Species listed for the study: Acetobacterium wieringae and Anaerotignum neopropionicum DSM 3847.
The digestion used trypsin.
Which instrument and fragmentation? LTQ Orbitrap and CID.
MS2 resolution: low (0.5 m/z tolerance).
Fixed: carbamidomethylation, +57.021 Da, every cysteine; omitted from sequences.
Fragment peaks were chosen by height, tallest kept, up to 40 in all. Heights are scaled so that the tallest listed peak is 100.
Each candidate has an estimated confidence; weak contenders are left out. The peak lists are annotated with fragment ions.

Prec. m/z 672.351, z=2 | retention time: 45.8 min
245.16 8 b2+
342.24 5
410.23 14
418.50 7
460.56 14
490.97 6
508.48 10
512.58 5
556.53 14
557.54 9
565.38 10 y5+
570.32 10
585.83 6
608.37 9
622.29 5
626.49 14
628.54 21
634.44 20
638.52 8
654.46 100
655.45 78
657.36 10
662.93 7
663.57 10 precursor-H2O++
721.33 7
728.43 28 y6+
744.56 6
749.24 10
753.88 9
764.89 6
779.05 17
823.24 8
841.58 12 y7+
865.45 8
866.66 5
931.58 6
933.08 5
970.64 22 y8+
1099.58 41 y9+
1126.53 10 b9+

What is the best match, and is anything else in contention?
MIEELYSFLAK
Confidence: 99%